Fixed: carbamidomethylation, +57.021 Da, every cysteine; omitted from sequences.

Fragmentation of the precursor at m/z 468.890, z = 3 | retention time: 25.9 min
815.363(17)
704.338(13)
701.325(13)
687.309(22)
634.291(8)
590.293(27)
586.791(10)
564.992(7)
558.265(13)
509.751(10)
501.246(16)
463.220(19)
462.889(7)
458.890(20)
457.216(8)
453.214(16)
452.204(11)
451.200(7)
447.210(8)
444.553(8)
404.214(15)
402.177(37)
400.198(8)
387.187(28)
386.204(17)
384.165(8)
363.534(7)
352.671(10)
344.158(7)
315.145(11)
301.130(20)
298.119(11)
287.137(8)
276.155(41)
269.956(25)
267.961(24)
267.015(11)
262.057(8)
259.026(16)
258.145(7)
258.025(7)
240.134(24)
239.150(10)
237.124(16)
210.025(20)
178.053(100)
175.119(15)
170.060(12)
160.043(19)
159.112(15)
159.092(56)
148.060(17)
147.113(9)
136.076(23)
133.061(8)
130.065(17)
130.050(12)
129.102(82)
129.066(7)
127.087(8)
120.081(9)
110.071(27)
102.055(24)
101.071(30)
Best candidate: TYHVGEQWQKE
P(correct): 0.99
Modified residues: none; Formula: C63H89N17O20; Protein match: Fibronectin (FN1, P02751); Residues the ladder does not order: T1-H3
Fragment ions: {"159.092": "W immonium", "276.155": "y(2)+", "402.177": "b(3)+", "101.071": "Q immonium", "387.187": "y(3)-NH3+", "590.293": "y(4)+", "110.071": "H immonium", "102.055": "E immonium", "136.076": "Y immonium", "687.309": "b(6)+", "148.060": "y(1)+", "815.363": "b(7)+", "386.204": "y(3)-H2O+", "237.124": "a(2)+", "501.246": "b(4)+", "404.214": "y(3)+", "558.265": "b(5)+", "701.325": "y(5)-NH3+", "130.050": "y(1)-H2O+", "400.198": "int. YHV", "457.216": "int. YHVG", "287.137": "y(4)-NH3++", "384.165": "b(3)-H2O+", "462.889": "parent-H2O+++", "258.145": "y(2)-H2O+", "344.158": "b(6)++"}

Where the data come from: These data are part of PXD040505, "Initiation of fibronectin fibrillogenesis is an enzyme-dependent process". The sample derives from Homo sapiens. The study asks whether fibronectin fibril formation starts with an enzyme-dependent step before force transmission, namely fibronectin oxidation by lysyl oxidase family members. Mass spectrometry was used to detect oxidation of lysine residues on fibronectin. The sample was digested using trypsin. Fragmentation was done with HCD.